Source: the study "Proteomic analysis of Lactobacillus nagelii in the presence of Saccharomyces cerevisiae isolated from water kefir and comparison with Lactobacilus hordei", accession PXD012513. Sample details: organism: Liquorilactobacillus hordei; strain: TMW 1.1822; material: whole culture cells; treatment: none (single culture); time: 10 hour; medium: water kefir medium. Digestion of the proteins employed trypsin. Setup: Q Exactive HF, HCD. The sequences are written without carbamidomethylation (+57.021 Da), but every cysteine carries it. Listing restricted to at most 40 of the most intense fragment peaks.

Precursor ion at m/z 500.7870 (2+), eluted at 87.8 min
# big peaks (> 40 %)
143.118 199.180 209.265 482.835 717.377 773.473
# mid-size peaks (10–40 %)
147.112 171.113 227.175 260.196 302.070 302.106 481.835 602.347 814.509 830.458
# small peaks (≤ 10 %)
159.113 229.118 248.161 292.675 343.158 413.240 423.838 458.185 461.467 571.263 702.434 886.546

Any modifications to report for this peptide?
No, none.

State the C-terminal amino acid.
K = lysine.

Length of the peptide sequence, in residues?
9 amino acid residues.

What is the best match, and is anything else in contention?
GLIDLNDLK (confidence 0.99)

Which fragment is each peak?
- a2+, 143.118
- y1+, 147.112
- b2+, 171.113
- y2+, 260.196
- y5-H2O++, 292.675
- int DLN, 343.158
- int DLND, 458.185
- y5+, 602.347
- y6+, 717.377
- y7+, 830.458

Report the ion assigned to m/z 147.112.
The peak at m/z 147.112 is y1+: the last residue (K), charge 1+.

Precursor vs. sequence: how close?
The computed m/z is 500.7873; the error is therefore -0.6 ppm.

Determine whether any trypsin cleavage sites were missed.
No missed cleavages.